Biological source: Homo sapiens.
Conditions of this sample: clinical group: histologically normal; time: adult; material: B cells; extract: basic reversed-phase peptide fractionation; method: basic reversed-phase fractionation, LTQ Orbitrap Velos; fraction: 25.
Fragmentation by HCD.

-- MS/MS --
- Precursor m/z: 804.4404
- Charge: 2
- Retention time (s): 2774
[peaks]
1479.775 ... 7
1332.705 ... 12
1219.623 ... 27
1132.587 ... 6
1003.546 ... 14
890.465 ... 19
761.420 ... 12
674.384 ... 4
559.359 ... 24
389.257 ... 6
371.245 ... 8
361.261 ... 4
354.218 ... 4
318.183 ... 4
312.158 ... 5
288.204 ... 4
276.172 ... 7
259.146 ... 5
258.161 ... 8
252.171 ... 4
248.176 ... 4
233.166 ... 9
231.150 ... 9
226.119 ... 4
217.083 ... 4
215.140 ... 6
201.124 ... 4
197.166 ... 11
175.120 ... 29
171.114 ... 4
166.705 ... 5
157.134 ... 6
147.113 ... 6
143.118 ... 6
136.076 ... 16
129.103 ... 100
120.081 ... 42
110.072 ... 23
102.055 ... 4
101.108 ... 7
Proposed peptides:
- KFLSEIESDSLALR, probability 99%
Modifications: none
Chemical formula: C71H118N18O24
Theoretical neutral mass: 1606.8566 Da
Mass error: +6.0 ppm
Share of listed intensity explained: 54%
Backbone bonds with an ion: 11 of 13
Residues the ladder does not order: S10-A12
What each peak is: a1 = 101.108, immonium E = 102.055, immonium F = 120.081, y1 = 175.120, internal LS = 201.124, internal SE = 217.083, a2 = 248.176, b2-H2O = 258.161, b2-NH3 = 259.146, b2 = 276.172, y2 = 288.204, a3 = 361.261, b3-H2O = 371.245, b3 = 389.257, y5 = 559.359, y6 = 674.384, y7 = 761.420, y8 = 890.465, y9 = 1003.546, y10 = 1132.587, y11 = 1219.623, y12 = 1332.705, y13 = 1479.775